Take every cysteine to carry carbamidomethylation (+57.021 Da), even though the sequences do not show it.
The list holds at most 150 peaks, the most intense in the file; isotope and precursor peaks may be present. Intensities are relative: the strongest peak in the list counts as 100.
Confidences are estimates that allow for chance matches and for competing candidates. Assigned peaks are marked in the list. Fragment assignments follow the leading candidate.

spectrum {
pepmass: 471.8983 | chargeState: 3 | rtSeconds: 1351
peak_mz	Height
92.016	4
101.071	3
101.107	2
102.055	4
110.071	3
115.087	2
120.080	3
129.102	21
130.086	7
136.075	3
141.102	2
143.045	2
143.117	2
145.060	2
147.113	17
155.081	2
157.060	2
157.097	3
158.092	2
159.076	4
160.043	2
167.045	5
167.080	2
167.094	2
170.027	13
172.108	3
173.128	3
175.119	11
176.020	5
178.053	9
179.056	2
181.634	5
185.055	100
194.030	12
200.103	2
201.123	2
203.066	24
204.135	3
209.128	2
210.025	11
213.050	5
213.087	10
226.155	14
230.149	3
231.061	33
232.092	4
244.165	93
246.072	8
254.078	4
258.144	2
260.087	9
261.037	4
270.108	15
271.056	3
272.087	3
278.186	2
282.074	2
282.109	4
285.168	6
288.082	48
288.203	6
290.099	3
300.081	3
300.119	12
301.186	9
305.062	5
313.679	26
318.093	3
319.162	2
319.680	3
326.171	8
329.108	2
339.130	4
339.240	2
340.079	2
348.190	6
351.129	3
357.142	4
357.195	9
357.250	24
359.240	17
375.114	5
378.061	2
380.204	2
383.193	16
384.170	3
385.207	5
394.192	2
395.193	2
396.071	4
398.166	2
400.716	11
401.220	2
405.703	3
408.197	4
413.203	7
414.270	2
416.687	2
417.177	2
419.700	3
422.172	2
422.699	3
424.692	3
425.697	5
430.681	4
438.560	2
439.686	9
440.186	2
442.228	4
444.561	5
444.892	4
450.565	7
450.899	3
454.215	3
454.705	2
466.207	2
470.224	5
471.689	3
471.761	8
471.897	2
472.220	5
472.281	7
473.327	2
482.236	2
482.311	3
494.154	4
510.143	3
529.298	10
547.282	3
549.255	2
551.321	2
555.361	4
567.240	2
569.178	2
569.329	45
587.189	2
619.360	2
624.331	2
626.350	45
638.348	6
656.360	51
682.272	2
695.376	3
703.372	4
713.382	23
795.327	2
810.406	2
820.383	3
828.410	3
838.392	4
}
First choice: no reliable match
Precursor neutral mass: 1412.673 Da

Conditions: The sample derives from Mus musculus. Sample details: material: keratinocytes; genotype: Cre-inducible TurboID-MAP3K1 transgenic. Peptides were generated by digestion with trypsin. The mass spectrometer used was Orbitrap Eclipse, with HCD as the fragmentation method.